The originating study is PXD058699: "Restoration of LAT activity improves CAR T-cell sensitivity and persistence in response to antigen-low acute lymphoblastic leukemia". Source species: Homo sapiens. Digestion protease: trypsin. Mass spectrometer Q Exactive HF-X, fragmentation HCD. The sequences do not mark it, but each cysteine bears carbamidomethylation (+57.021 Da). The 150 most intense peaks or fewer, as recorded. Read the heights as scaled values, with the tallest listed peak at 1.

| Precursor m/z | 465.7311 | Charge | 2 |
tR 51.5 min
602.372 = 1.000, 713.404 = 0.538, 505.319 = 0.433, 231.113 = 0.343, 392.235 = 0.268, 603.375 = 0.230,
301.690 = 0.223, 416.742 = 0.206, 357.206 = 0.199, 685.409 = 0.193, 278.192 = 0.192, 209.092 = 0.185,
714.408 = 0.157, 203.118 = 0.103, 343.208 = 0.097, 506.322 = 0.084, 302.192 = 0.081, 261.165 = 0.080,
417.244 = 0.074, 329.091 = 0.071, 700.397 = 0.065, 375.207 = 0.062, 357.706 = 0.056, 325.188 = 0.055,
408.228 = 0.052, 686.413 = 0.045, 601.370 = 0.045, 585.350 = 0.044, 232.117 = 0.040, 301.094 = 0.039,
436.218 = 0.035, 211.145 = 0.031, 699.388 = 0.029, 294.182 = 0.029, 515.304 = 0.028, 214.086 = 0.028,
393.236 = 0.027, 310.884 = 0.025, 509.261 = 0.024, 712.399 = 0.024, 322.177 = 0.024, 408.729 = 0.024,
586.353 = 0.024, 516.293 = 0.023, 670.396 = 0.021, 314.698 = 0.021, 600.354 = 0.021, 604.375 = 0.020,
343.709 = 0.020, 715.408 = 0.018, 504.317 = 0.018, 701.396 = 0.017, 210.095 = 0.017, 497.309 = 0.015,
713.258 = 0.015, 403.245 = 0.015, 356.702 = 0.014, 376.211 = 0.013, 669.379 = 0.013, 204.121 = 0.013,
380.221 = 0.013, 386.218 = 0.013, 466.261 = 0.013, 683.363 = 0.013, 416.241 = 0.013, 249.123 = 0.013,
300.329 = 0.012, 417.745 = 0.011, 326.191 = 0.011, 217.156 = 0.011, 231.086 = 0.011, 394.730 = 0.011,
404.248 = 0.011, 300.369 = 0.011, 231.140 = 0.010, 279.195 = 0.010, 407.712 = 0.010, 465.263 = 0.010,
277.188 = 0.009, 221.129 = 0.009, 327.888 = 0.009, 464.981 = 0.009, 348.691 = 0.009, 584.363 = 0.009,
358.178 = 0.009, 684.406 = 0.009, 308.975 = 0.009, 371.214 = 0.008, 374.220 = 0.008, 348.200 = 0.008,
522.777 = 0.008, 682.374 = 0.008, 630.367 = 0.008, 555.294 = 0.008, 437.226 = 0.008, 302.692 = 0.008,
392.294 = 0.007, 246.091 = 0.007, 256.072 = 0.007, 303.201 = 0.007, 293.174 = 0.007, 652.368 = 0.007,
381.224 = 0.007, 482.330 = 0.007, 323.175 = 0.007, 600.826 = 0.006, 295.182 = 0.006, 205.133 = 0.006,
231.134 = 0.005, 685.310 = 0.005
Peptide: FT[+79.9663]PLNPR[+6.0201] (confidence 0.99)
Mods: phosphorylation on T2 and a heavy SILAC label on R7 | Chemical formula: C33[13C]6H62N11O13P | Calculated monoisotopic mass: 929.4467 Da | Precursor error: +1.0 ppm | Share of listed intensity explained: 64% | Protein's organism: Homo sapiens | Stretches of unproven order: F1-T2, P6-R7
Annotated peaks: 211.145 int(PL), 231.113 b2-H3PO4+, 232.117 b2-H3PO4+ isotope, 261.165 y2-NH3+, 278.192 y2+, 279.195 y2+ isotope, 293.174 y5-NH3++, 301.094 a2+, 301.690 y5++, 302.192 y5++ isotope, 302.692 y5++ 2nd isotope, 325.188 int(PLN), 326.191 int(PLN) isotope, 329.091 b2+, 343.208 y6-H3PO4++, 343.709 y6-H3PO4++ isotope, 375.207 y3-NH3+, 376.211 y3-NH3+ isotope, 392.235 y3+, 393.236 y3+ isotope, 416.742 parent-H3PO4++, 417.244 parent-H3PO4++ isotope, 417.745 parent-H3PO4++ 2nd isotope, 505.319 y4+, 506.322 y4+ isotope, 555.294 b5-H3PO4+, 585.350 y5-NH3+, 586.353 y5-NH3+ isotope, 602.372 y5+, 603.375 y5+ isotope, 604.375 y5+ 2nd isotope, 685.409 y6-H3PO4+, 686.413 y6-H3PO4+ isotope